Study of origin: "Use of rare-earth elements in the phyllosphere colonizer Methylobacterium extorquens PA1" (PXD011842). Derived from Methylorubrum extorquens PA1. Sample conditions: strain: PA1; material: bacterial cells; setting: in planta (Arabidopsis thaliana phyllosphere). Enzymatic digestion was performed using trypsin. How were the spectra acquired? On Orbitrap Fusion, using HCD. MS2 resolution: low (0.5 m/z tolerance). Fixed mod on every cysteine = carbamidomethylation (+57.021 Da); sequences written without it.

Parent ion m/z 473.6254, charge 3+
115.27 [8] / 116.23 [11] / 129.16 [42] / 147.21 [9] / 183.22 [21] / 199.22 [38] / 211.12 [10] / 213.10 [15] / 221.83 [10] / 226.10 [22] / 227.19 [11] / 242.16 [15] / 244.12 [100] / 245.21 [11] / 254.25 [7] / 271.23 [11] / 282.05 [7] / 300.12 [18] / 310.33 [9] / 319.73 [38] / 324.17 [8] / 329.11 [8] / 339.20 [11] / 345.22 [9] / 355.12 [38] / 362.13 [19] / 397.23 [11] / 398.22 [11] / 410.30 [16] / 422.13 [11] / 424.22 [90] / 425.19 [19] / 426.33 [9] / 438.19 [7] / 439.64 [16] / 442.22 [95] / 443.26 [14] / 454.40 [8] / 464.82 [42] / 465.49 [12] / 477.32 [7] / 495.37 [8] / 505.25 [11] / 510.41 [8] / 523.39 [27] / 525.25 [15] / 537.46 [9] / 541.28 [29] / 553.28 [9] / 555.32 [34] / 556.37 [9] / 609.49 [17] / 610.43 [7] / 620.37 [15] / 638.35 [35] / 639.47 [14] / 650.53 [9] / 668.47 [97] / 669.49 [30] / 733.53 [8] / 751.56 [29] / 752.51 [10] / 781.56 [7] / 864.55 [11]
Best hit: LKSPDPILIPTPK
Assignment confidence: 99%
Runners-up: none
Modifications: none
Chemical formula: C67H115N15O18
Bonds covered: 10 of 12
Observed mass: 1417.854 Da
Identified fragments: 244.12 [y2] | 668.47 [y6] | 442.22 [y4] | 129.16 [y1-H2O] | 319.73 [b6(2+)] | 638.35 [b6] | 555.32 [y5] | 669.49 [y6 13C] | 541.28 [b5] | 751.56 [b7] | 226.10 [y2-H2O] | 620.37 [b6-H2O] | 242.16 [b2] | 443.26 [y4 13C] | 639.47 [b6 13C] | 864.55 [b8] | 271.23 [b5(2+)] | 221.83 [y4(2+)] | 752.51 [b7 13C] | 556.37 [y5 13C] | 345.22 [y3] | 147.21 [y1] | 329.11 [b3] | 781.56 [y7]